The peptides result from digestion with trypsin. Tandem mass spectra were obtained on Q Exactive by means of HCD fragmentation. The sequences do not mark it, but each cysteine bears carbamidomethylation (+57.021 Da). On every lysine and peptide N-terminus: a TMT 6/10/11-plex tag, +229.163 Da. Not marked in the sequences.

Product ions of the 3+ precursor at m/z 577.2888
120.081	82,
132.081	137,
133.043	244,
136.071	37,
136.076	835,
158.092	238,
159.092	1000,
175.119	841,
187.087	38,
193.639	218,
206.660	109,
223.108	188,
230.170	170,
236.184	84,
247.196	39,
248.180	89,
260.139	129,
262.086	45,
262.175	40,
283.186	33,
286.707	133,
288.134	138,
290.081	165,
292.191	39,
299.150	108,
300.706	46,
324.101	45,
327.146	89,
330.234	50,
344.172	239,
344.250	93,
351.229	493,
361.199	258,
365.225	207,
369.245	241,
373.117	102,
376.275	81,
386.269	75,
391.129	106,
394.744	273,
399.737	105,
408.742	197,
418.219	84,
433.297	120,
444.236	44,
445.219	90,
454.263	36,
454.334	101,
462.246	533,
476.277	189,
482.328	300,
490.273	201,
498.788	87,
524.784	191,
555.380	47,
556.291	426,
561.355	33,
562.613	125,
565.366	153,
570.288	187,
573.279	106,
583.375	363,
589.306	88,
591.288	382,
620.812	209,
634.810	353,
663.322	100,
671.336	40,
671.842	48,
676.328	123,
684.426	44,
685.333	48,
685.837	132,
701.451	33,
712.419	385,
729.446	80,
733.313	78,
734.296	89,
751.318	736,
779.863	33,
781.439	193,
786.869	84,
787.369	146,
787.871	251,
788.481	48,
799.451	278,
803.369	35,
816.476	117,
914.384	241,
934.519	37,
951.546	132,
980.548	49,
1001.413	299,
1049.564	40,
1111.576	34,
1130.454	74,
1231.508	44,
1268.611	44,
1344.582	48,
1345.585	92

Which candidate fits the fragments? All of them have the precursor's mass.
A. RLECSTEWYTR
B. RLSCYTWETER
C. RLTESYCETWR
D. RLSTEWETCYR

C (RLTESYCETWR). b and y ions that find a matching peak: 5 for A, 6 for B, 22 for C and 8 for D.

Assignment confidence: high
Interpreted peaks: 133.043 = imm(C(cam)) | 136.076 = imm(Y) | 158.092 = y1-NH3 | 159.092 = imm(W) | 175.119 = y1 | 193.639 = b1++ | 230.170 = cleaved tag | 260.139 = int(TW-CO) | 262.086 = int(CE-CO) | 288.134 = int(TW) | 290.081 = int(CE) | 292.191 = b3-NH3++ | 300.706 = b3++ | 324.101 = int(YC) | 344.172 = y2-NH3 | 361.199 = y2 | 365.225 = b4++ | 373.117 = int(CET-H2O) | 386.269 = b1 | 391.129 = int(CET) | 399.737 = b5-H2O++ | 408.742 = b5++ | 444.236 = y3-H2O | 445.219 = y3-NH3 | 462.246 = y3 | 482.328 = b2-NH3 | 490.273 = b6++ | 570.288 = b7++ | 573.279 = y4-H2O | 583.375 = b3-NH3 | 591.288 = y4 | 634.810 = b8++ | 676.328 = b9-H2O++ | 685.333 = b9++ | 701.451 = a4 | 712.419 = b4-NH3 | 729.446 = b4 | 733.313 = y5-H2O | 734.296 = y5-NH3 | 751.318 = y5 | 788.481 = a5 | 799.451 = b5-NH3 | 816.476 = b5 | 914.384 = y6 | 1001.413 = y7 | 1130.454 = y8 | 1231.508 = y9 | 1268.611 = b8 | 1344.582 = y10